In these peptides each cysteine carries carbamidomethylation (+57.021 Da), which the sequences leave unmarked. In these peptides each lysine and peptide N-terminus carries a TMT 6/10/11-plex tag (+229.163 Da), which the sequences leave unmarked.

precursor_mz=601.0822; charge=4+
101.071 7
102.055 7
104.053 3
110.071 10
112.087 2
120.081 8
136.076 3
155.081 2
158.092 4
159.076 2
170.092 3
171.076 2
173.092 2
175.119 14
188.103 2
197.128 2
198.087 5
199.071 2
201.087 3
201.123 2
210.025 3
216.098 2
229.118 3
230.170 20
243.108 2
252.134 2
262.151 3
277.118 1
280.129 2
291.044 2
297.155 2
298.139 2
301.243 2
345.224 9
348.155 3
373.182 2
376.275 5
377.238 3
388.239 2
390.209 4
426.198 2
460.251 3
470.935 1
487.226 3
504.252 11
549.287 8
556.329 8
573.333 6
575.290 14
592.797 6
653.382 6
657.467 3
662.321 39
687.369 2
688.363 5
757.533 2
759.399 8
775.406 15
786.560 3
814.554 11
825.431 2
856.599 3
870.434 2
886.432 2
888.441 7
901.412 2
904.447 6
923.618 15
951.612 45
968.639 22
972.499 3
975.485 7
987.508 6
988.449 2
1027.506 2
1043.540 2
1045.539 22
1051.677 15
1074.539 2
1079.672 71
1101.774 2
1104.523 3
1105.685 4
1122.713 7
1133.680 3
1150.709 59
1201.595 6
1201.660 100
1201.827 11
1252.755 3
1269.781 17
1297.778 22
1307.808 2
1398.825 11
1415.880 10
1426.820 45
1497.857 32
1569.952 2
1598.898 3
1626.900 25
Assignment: VQKHQAFEAELSANQSR 0.99
Mods: only the fixed ones
Bond coverage: 14 of 16
Protein match: Spectrin alpha chain, non-erythrocytic 1 (SPTAN1, Q13813)
Position in protein: 611-627
Taxon: Homo sapiens
Measured neutral mass: 2400.300 Da
Order not fixed by the main ion series: V1-K3
Assigned peaks: 175.119 [y(1)]; 262.151 [y(2)]; 390.209 [y(3)]; 504.252 [y(4)]; 575.290 [y(5)]; 662.321 [y(6)]; 775.406 [y(7)]; 904.447 [y(8)]; 975.485 [y(9)]; 1104.523 [y(10)]; 814.554 [b(3)]; 951.612 [b(4)]; 1079.672 [b(5)]; 1150.709 [b(6)]; 1297.778 [b(7)]; 1426.820 [b(8)]; 1497.857 [b(9)]; 1626.900 [b(10)]; 158.092 [y(1)-17]; 373.182 [y(3)-17]; 487.226 [y(4)-17]; 886.432 [y(8)-18]; 1133.680 [b(6)-17]; 301.243 [a(1)]; 786.560 [a(3)]; 923.618 [a(4)]; 1051.677 [a(5)]; 1122.713 [a(6)]; 1269.781 [a(7)]; 1398.825 [a(8)]; 1598.898 [a(10)]; 159.076 [int SA]; 173.092 [int EA-28]; 188.103 [int QS-28]; 198.087 [int QS-18]; 201.087 [int EA]; 201.123 [int LS]; 216.098 [int QS]; 243.108 [int NQ]; 277.118 [int FE]; 348.155 [int AFE]; 101.071 [Q immonium]; 102.055 [E immonium]; 110.071 [H immonium]; 112.087 [R-17 immonium]; 120.081 [F immonium]; 230.170 [intact tag]

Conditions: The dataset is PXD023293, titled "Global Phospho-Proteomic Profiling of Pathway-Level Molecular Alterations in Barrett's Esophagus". Species: Homo sapiens. The digestion used trypsin. Instrument = Q Exactive HF-X. Note that fragments of known charge are reported as if singly charged.